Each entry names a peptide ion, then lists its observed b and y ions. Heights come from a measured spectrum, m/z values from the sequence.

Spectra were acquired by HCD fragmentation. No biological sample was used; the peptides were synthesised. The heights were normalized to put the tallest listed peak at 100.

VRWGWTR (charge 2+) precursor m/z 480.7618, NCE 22
175.119	64	y1
256.177	29	b2
276.167	7	y2
393.706	5	b6^2
431.228	6	y6^2
519.267	12	y4
685.357	21	b5
705.347	100	y5
786.405	53	b6

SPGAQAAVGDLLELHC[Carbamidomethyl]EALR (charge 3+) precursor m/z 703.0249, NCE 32
175.119	55	y1
185.092	38	b2
242.114	65	b3
313.151	37	b4
359.240	10	y3
393.190	31	y6^2
441.209	20	b5
449.732	17	y7^2
488.283	10	y4
512.246	15	b6
514.253	19	y8^2
583.283	10	b7
627.337	32	y10^2
648.313	68	y5
682.352	15	b8
713.361	60	y12^2
762.896	48	y13^2
785.372	100	y6
798.414	73	y14^2
833.933	63	y15^2
854.400	25	b10
898.456	72	y7
933.481	19	y17^2
961.991	18	y18^2
967.484	19	b11
1027.499	59	y8
1140.583	24	y9
1425.715	38	y12

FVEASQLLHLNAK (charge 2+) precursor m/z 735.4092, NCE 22
147.113	14	y1
218.150	16	y2
247.144	42	b2
332.193	26	y3
376.187	25	b3
445.277	31	y4
447.224	20	b4
512.301	5	y9^2
534.256	7	b5
547.819	22	y10^2
582.336	58	y5
612.341	100	y11^2
626.838	3	b11^2
661.875	18	y12^2
662.356	12	b12^2
695.420	42	y6
775.398	18	b7
808.504	24	y7
888.483	15	b8
936.562	16	y8
1023.595	36	y9
1025.542	24	b9
1094.632	28	y10
1138.625	21	b10
1223.674	40	y11
1252.668	11	b11
1323.706	14	b12

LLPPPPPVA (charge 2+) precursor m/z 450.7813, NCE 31
227.175	41	b2
383.229	90	y4
421.281	53	b4
480.282	100	y5
518.334	78	b5
577.334	52	y6